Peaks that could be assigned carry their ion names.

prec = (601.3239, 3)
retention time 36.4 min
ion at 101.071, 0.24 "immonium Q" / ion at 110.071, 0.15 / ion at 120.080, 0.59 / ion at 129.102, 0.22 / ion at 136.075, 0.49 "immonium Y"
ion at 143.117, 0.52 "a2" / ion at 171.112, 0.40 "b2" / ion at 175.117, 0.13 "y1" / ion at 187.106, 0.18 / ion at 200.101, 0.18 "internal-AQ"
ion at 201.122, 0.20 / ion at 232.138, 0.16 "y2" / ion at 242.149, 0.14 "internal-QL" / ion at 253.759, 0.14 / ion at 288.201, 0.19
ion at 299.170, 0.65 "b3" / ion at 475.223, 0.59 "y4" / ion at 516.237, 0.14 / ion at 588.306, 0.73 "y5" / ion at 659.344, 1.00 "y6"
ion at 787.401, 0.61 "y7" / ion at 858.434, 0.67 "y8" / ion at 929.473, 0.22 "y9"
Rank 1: AVQLYLNAAAQAINEGR - 0.99
Error: +0.9 ppm
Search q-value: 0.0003
Protein match: Small ribosomal subunit protein uS2 (rpsB, Q9KPV2)
Residues: 209-225
Species: Vibrio cholerae
Order taken from the database: A1-V2, L4-A8, N14-E15

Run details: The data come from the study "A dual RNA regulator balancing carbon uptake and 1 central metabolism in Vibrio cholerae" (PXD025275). The sample was sourced from Vibrio cholerae O1 biovar El Tor str. N16961. The protease here was trypsin. Spectra from Q Exactive Plus, fragmentation method HCD.